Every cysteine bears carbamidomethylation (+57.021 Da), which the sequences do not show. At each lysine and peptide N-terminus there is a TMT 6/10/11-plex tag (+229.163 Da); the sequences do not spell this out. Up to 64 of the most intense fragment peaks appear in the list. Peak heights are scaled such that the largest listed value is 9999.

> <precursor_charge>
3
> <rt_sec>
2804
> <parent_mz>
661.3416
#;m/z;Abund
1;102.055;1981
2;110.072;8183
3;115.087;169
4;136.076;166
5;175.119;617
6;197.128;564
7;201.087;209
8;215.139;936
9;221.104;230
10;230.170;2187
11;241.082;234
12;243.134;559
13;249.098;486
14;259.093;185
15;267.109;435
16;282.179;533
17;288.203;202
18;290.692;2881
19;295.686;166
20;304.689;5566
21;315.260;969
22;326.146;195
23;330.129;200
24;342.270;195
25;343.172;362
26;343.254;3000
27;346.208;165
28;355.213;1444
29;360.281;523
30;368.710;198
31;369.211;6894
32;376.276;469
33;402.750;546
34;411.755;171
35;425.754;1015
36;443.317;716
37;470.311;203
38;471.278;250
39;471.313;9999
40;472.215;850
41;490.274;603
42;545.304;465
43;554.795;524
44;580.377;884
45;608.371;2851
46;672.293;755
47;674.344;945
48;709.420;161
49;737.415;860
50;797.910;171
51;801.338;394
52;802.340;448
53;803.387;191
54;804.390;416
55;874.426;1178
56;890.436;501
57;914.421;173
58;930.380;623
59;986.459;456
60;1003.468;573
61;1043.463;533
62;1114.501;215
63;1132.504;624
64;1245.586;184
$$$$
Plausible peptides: {"IQHELEEAEERADIA": "about even, 50%", "LQHELEEAEERADIA": "about even, 50%"}
Mass alone cannot separate the I and L versions.
Neutral mass: 1981.003 Da
Labelled peaks for the first candidate:
- immonium E, 102.055
- immonium H, 110.072
- int(EA), 201.087
- int(EL-CO), 215.139
- intact tag, 230.170
- int(EE-H2O), 241.082
- int(EL), 243.134
- int(HE-H2O), 249.098
- int(EE), 259.093
- int(HE), 267.109
- b3-H2O(2+), 295.686
- b3(2+), 304.689
- a1, 315.260
- int(EEA), 330.129
- int(RAD), 343.172
- b1, 343.254
- b4(2+), 369.211
- b5(2+), 425.754
- a2, 443.317
- b2, 471.313
- int(ERAD), 472.215
- b6(2+), 490.274
- y5, 545.304
- b7(2+), 554.795
- a3, 580.377
- b3, 608.371
- y6, 674.344
- a4, 709.420
- b4, 737.415
- y7, 803.387
- y8, 874.426
- b13(2+), 890.436
- y9, 1003.468
- y10-H2O, 1114.501
- y10, 1132.504
- y11, 1245.586

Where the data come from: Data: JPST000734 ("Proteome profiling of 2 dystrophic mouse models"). Species sampled: Mus musculus. Sample conditions: strain: C57BL/6 background; material: tibialis anterior muscle; health: mixed: healthy and Duchenne muscular dystrophy models; time: 16 weeks of age; multiplexed genotypes: wild type, mdx, mdx52 (3 mice each); fraction: IEF fraction 06. The peptides come from proteins digested with trypsin. Precursors were fragmented using HCD; instrument: Q Exactive.